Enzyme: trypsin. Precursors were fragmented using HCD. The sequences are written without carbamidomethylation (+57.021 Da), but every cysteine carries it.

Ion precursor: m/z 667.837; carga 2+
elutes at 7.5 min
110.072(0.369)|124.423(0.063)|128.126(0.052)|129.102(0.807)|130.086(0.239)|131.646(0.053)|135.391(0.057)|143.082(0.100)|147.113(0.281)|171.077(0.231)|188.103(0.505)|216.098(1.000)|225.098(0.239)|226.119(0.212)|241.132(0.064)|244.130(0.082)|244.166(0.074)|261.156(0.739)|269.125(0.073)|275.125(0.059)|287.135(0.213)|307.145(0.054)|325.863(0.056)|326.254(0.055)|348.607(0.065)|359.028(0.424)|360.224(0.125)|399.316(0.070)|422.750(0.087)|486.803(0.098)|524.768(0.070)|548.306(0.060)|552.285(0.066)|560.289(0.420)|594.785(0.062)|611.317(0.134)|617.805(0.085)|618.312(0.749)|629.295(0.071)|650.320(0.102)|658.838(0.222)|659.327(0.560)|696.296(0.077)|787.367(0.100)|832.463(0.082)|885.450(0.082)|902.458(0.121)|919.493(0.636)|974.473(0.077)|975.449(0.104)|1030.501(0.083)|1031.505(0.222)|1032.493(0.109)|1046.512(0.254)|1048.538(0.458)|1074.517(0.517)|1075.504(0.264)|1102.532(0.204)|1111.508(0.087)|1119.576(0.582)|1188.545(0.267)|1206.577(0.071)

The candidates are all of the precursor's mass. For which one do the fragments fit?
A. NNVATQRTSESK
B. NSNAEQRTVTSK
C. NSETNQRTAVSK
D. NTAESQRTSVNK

Candidate D, NTAESQRTSVNK. Compare the matched b and y ions: 4 for A, 3 for B, 3 for C and 16 for D.

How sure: secure
Labelled peaks: {"y1": 147.113, "y2": 261.156, "y3": 360.224, "y5": 548.306, "y7": 832.463, "y8": 919.493, "y9": 1048.538, "y9^2": 524.768, "y10": 1119.576, "y10^2": 560.289, "b2": 216.098, "b3": 287.135, "b7": 787.367, "b9": 975.449, "b10": 1074.517, "b11^2": 594.785, "y1-H2O": 129.102, "y1-NH3": 130.086, "y2-NH3": 244.130, "y9-NH3": 1031.505, "b3-H2O": 269.125, "a2": 188.103, "p-H2O^2": 658.838, "p-NH3^2": 659.327}